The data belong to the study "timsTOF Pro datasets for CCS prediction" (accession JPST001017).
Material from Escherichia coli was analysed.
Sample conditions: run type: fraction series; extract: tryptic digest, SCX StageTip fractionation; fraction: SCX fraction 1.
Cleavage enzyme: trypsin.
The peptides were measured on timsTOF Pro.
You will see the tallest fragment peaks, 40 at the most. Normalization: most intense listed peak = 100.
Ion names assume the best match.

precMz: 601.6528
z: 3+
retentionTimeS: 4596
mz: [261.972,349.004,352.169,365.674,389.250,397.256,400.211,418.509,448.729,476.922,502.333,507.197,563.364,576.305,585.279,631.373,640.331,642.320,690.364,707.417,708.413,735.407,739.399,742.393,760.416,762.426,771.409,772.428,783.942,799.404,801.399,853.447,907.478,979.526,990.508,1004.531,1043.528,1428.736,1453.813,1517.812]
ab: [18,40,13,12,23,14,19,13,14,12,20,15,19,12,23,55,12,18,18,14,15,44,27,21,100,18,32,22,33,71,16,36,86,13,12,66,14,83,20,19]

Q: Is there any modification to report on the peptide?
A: Yes. To report: oxidation on M4.

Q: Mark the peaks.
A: y6 at 760.416, y7 at 907.478, b7 at 799.404, y8 at 1004.531, y5 at 631.373, b7-CH4SO at 735.407, a7 at 771.409, y3 at 389.250, y6-H2O at 742.393, y12-CH4SO at 1453.813, y4 at 502.333, b7^2 at 400.211, y12 at 1517.812, b11-H2O^2 at 642.320, b8^2 at 448.729, b9 at 1043.528, b9-CH4SO at 979.526

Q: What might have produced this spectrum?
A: {"GDIM(ox)RPIPFEELLTR": 0.99}

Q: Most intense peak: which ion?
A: The signal at m/z 760.416 is annotated y6: the last 6 residues (EELLTR), charge 1+.

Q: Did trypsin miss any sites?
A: No, none.